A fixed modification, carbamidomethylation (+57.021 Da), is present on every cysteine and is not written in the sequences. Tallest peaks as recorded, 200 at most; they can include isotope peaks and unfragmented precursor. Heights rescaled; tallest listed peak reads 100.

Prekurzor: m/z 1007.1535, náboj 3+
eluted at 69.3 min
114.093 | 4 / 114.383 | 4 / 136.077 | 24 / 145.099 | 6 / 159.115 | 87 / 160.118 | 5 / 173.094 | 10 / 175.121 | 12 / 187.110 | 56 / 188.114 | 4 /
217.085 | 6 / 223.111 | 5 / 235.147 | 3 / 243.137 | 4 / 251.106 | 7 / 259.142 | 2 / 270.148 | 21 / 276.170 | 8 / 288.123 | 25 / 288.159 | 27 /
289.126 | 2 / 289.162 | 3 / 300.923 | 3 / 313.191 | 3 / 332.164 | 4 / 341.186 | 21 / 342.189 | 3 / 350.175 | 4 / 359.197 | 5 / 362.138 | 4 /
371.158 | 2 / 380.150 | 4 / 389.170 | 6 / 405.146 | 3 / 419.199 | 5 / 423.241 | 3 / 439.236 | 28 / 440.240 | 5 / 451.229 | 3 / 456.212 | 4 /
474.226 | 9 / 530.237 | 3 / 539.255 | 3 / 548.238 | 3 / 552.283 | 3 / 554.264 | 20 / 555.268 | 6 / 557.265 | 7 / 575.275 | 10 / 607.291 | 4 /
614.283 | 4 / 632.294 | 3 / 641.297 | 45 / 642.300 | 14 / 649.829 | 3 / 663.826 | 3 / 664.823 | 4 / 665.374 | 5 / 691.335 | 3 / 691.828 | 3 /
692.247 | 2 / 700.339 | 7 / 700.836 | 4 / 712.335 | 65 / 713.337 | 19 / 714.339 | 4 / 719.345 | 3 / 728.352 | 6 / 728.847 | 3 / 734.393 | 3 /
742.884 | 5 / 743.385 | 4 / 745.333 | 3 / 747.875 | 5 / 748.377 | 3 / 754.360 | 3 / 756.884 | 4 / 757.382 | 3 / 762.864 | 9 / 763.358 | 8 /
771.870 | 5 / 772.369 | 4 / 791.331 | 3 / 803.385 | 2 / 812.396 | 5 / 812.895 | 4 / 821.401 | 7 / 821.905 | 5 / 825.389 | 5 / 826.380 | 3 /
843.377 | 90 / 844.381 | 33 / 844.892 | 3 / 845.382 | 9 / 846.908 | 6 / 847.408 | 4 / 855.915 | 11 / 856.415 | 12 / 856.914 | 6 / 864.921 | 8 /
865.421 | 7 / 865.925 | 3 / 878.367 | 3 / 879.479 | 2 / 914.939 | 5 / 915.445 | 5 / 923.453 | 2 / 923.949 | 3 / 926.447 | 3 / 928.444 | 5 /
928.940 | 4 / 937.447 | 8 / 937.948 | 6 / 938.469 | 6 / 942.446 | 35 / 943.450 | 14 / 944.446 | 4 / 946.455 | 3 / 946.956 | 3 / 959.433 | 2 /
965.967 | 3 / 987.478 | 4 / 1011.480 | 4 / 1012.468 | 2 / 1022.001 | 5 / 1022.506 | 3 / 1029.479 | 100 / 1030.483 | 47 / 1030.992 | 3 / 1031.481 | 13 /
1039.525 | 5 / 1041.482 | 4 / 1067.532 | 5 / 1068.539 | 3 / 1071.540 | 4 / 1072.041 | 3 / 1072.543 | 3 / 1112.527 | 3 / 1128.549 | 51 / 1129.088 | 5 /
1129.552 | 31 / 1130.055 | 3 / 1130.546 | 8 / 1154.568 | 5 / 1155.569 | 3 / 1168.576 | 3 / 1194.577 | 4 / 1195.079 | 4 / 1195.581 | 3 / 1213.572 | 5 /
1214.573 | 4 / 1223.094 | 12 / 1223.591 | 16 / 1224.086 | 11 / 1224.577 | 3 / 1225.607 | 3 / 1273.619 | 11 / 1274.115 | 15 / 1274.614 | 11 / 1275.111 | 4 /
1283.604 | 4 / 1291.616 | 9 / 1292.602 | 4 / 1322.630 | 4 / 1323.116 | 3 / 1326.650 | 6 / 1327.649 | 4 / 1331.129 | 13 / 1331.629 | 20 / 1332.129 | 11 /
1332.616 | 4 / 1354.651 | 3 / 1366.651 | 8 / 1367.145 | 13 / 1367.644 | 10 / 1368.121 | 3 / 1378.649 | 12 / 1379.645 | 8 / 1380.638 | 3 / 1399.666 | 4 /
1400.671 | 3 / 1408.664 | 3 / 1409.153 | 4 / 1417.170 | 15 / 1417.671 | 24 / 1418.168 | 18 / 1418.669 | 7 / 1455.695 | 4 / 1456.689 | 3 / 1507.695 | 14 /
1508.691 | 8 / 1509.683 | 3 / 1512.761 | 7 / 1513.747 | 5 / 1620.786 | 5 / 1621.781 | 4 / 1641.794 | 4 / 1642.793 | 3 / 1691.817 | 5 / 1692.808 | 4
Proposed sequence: SVTADTGMDVLTHAIESYVSVMASDYTR (confident)
Modified residues: none | Theoretical neutral mass: 3018.3951 Da | Precursor error: +14.4 ppm | Matched intensity: 85% | Cleavages seen: 24 of 27 | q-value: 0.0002
Fragment annotation: 136.077 imm Y; 145.099 int. TA-CO; 159.115 a2; 160.118 a2 13C; 173.094 int. TA; 175.121 y1; 187.110 b2; 188.114 b2 13C; 217.085 int. DT; 223.111 int. SY-CO; 243.137 int. IE; 251.106 int. SY; 259.142 y2-NH3; 270.148 b3-H2O; 276.170 y2; 288.123 int. TAD; 288.159 b3; 289.126 int. TAD 13C; 289.162 b3 13C; 332.164 int. SYV-H2O; 341.186 b4-H2O; 342.189 b4-H2O 13C; 350.175 int. SYV; 359.197 b4; 362.138 int. ESY-H2O; 380.150 int. ESY; 389.170 int. TADT; 405.146 int. DTGM; 423.241 int. LTHA; 439.236 y3; 440.240 y3 13C; 456.212 b5-H2O; 474.226 b5; 554.264 y4; 555.268 y4 13C; 557.265 b6-H2O; 575.275 b6; 614.283 b7-H2O; 632.294 b7; 641.297 y5; 642.300 y5 13C; 664.823 b13++; 691.335 b14-H2O++; 700.339 b14++; 700.836 b14++ 13C; 712.335 y6; 713.337 y6 13C; 714.339 y6 13C2; 745.333 b8-H2O; 747.875 b15-H2O++; 748.377 b15-H2O++ 13C; 756.884 b15++; 757.382 b15++ 13C; 812.396 b16-H2O++; 812.895 b16-H2O++ 13C; 821.401 b16++; 821.905 b16++ 13C; 843.377 y7; 844.381 y7 13C; 845.382 y7 13C2; 855.915 b17-H2O++; 856.415 b17-H2O++ 13C; 856.914 b17-H2O++ 13C2; 864.921 b17++; 865.421 b17++ 13C; 865.925 b17++ 13C2; 878.367 b9; 914.939 y16++; 915.445 y16++ 13C; 937.447 b18-H2O++; 937.948 b18-H2O++ 13C; 942.446 y8; 943.450 y8 13C; 944.446 y8 13C2; 946.455 b18++; 946.956 b18++ 13C; 959.433 b10-H2O; 1022.001 y18++; 1022.506 y18++ 13C; 1029.479 y9; 1030.483 y9 13C; 1031.481 y9 13C2; 1071.540 y19++; 1072.041 y19++ 13C; 1072.543 y19++ 13C2; 1128.549 y10; 1129.552 y10 13C; 1130.546 y10 13C2; 1154.568 b22++; 1194.577 y21++; 1195.079 y21++ 13C; 1195.581 y21++ 13C2; 1223.094 y22++; 1223.591 y22++ 13C; 1224.086 y22++ 13C2; 1224.577 y22++ 13C3; 1273.619 y23++; 1274.115 y23++ 13C; 1274.614 y23++ 13C2; 1275.111 y23++ 13C3; 1291.616 y11; 1331.129 y24++; 1331.629 y24++ 13C; 1332.129 y24++ 13C2; 1366.651 y25++; 1367.145 y25++ 13C; 1367.644 y25++ 13C2; 1378.649 y12; 1379.645 y12 13C; 1380.638 y12 13C2; 1399.666 b14; 1400.671 b14 13C; 1408.664 y26-NH3++; 1417.170 y26++; 1417.671 y26++ 13C; 1418.168 y26++ 13C2; 1418.669 y26++ 13C3; 1507.695 y13; 1508.691 y13 13C; 1509.683 y13 13C2; 1512.761 b15; 1620.786 y14; 1621.781 y14 13C; 1641.794 b16; 1642.793 b16 13C; 1691.817 y15; 1692.808 y15 13C

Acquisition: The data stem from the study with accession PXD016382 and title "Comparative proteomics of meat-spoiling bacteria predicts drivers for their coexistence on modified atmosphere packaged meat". Sample conditions: material: bacterial cells; medium: meat simulation medium; time: exponential growth phase. enzyme=trypsin. Acquisition: HCD on Q Exactive HF-X.